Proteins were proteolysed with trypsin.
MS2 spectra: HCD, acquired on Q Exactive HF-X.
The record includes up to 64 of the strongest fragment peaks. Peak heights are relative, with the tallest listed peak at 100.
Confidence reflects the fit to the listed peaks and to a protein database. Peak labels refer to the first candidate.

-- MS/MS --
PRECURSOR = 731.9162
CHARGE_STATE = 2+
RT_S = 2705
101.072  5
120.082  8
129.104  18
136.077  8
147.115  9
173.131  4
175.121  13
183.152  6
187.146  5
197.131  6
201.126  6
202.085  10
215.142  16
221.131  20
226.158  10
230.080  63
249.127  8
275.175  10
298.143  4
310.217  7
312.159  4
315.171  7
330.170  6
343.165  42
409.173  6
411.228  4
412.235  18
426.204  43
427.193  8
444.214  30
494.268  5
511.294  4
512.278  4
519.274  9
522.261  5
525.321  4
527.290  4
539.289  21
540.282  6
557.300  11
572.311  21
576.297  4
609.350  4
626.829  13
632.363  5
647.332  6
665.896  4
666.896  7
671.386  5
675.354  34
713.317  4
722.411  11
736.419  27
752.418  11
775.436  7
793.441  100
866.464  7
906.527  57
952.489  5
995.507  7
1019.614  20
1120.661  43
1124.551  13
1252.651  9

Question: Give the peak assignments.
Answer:
129.104: y1-H2O
147.115: y1
187.146: int(IT-CO)
197.131: int(IT-H2O)
201.126: y2-NH3
202.085: a2
215.142: int(IT)
230.080: b2
275.175: y3
312.159: int(DIT-H2O)
315.171: a3
330.170: int(DIT)
343.165: b3
412.235: y4
426.204: b4-H2O
444.214: b4
519.274: int(PNLHG)
525.321: y5
539.289: b5-H2O
557.300: b5
736.419: y7
793.441: y8
906.527: y9
1019.614: y10
1120.661: y11

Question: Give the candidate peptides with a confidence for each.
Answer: NDITLLGPNLHGAK (confidence 99%)
Probably co-isolated: LPKEENPFLGYR (2+, m/z 731.90): y1 175.121, y6 752.418, y7 866.464, y8 995.507, y9 1124.551, y10 1252.651